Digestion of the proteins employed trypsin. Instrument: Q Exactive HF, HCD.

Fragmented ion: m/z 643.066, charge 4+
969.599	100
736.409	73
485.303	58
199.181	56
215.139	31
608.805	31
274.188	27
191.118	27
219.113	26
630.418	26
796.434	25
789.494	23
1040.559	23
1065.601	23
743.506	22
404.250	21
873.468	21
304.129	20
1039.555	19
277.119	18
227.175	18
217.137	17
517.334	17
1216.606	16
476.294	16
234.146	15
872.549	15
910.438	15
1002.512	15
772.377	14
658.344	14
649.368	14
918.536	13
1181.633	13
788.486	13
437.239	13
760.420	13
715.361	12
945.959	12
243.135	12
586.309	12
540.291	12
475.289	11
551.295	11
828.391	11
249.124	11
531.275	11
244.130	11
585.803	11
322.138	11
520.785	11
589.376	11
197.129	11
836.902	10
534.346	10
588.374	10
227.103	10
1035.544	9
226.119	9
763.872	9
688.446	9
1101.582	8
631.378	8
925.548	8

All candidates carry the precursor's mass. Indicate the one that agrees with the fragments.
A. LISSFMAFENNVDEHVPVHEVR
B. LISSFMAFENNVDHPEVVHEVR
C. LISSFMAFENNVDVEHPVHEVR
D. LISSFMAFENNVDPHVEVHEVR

C = LISSFMAFENNVDVEHPVHEVR. A count of matched b and y ions gives 14 for A, 13 for B, 17 for C and 13 for D.

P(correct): 99%
What each peak is:
274.188  y2
540.291  y4
736.409  y6
873.468  y7
437.239  y7(2+)
1002.512  y8
1101.582  y9
551.295  y9(2+)
1216.606  y10
608.805  y10(2+)
658.344  y11(2+)
715.361  y12(2+)
772.377  y13(2+)
836.902  y14(2+)
910.438  y15(2+)
945.959  y16(2+)
227.175  b2
763.872  y13-NH3(2+)
828.391  y14-NH3(2+)
199.181  a2
304.129  internal SSF-H2O
322.138  internal SSF
Probably co-isolated: FAFETVIVQTK, 2+, precursor 641.86. Ions: b2 219.113, y4 475.289, y5 588.374, y7 788.486, b9 1035.544